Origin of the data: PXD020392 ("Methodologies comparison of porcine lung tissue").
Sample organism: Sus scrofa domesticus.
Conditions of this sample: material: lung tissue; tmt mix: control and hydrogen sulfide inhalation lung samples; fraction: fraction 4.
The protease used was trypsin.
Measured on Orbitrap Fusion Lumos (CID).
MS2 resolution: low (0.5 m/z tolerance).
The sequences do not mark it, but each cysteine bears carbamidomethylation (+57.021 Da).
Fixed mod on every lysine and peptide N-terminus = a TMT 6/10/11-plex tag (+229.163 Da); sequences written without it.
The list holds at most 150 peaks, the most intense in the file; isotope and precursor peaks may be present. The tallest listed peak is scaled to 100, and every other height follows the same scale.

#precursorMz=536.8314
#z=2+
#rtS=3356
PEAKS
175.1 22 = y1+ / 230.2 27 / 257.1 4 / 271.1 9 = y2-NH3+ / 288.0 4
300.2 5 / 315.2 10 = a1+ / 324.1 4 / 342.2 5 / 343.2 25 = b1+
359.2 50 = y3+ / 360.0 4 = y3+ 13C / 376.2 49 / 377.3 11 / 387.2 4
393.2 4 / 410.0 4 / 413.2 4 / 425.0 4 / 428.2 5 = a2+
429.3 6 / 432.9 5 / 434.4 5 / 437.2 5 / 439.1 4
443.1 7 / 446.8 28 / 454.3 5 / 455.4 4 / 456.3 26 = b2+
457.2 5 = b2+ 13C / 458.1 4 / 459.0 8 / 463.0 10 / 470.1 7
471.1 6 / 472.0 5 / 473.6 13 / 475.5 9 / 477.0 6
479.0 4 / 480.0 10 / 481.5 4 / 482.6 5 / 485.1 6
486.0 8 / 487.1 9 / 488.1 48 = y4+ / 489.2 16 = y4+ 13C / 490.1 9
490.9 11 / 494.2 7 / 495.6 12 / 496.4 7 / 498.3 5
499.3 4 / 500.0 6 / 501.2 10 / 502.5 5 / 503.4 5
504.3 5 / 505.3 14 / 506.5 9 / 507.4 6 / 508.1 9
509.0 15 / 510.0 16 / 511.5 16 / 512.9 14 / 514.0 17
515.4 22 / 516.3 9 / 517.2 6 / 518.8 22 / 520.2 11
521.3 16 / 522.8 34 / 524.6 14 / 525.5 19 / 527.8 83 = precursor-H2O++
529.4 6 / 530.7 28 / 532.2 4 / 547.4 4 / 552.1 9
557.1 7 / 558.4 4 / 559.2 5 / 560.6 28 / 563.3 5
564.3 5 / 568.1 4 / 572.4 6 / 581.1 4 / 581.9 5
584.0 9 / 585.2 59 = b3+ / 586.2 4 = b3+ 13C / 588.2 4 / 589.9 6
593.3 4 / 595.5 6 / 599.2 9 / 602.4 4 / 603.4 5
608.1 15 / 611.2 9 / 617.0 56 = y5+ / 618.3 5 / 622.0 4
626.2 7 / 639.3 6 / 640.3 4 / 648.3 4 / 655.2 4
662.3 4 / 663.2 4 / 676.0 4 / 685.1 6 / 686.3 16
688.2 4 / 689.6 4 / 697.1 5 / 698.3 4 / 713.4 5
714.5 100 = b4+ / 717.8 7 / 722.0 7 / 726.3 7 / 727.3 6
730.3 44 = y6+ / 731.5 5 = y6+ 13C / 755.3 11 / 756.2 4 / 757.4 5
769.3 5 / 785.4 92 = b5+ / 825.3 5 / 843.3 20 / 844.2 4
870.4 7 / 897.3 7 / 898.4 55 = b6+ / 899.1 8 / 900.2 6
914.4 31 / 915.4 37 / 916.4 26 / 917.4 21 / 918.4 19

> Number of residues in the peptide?
Its length is 7 residues.

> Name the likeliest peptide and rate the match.
ILEEAIR, 90%; LLEEALR, 10%
The I/L forms fit the peaks equally well.

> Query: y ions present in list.
y1, y3, y4, y5 and y6.

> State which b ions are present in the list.
b1, b2, b3, b4, b5 and b6.

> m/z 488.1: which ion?
m/z 488.1 is labelled y4+, which refers to the last 4 residues (EAIR), charge 1+.